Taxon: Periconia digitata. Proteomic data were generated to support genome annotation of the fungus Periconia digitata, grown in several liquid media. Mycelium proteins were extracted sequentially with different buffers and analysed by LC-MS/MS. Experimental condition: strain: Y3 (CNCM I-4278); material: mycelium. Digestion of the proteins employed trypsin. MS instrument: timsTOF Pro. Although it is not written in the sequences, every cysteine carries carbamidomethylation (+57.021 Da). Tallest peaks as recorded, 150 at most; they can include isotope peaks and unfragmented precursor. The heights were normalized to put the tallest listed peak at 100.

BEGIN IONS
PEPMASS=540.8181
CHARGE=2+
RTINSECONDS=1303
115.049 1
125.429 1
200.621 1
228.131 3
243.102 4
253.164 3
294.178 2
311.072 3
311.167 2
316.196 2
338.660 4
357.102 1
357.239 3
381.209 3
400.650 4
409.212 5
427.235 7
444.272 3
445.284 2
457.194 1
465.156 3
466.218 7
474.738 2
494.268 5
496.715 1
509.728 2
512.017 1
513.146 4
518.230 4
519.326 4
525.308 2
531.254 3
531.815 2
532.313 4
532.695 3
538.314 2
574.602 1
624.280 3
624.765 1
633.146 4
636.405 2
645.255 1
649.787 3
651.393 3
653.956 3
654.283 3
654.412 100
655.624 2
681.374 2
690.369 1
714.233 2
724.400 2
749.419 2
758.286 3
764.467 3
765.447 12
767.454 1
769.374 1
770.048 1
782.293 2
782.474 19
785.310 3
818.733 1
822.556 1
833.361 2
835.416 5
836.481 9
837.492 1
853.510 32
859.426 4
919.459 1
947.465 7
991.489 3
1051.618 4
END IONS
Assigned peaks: y4 444.272; y6 654.412; y7 782.474; y8 853.510; b2 115.049; b3 228.131; b5 427.235; b8 724.400; y6-18 636.405; y7-18 764.467; y7-17 765.447; y8-17 836.481; b5-18 409.212; precursor-18^2 531.815; precursor-17^2 532.313; y8-17 iso1 837.492
Call: GGIAQPISPIK [90%]
Mods: none
Elemental formula: C49H85N13O14
Calculated monoisotopic mass: 1079.6339 Da
Error: -11.3 ppm
Share of listed intensity explained: 58%
Backbone bonds with an ion: 6 of 10
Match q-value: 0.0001
From protein: Ribose-phosphate pyrophosphokinase N-terminal domain-containing protein (PDIGIT_LOCUS15613, A0A9W4UU56)
Organism: Periconia digitata
Residues whose order the peaks leave open: P6-I7, P9-K11